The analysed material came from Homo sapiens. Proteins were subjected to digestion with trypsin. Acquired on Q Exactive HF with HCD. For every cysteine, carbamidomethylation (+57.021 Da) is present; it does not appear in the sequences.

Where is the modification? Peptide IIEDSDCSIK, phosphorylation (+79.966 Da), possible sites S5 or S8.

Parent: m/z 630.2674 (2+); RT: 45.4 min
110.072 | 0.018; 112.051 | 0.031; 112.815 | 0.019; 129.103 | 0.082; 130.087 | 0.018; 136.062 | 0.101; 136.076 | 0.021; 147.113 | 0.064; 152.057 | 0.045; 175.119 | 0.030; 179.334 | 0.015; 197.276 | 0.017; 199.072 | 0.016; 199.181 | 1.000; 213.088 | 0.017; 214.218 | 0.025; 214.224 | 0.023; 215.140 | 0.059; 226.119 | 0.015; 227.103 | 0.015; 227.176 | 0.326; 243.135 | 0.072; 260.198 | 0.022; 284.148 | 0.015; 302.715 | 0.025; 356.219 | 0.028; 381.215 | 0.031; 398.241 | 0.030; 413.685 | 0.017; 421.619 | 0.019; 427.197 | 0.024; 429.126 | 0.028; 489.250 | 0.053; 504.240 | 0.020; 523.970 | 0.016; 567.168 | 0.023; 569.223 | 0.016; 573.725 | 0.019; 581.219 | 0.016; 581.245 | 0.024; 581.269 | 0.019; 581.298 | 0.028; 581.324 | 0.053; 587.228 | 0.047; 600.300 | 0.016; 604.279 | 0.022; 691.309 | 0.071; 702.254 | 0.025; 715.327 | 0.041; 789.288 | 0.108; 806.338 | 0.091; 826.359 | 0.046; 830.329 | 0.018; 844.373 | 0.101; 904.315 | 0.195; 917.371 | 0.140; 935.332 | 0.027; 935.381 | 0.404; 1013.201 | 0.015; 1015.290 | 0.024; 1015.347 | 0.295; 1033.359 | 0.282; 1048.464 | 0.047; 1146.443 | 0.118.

Ion evidence (y_3 at 427.197, y_4 at 587.228 and y_5 at 702.254) fits S8, not S5. IIEDSDCS(+79.97)IK, modified at S8.

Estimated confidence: 0.99
Assigned peaks:
ion	m/z
y_1-H2O	129.10
y_1-NH3	130.09
y_1	147.11
a_2	199.18
internal IE-CO	215.14
b_2	227.18
internal IE	243.14
y_2	260.20
b_3	356.22
y_3	427.20
y_4-H3PO4	489.25
y_4-H2O	569.22
y_9++	573.73
y_4	587.23
y_5-H3PO4	604.28
y_6-H3PO4	691.31
y_5	702.25
y_6	789.29
y_7-H3PO4	806.34
y_7	904.32
y_8-H3PO4	935.38
y_8-H2O	1015.35
y_8	1033.36
y_9-H3PO4	1048.46
y_9	1146.44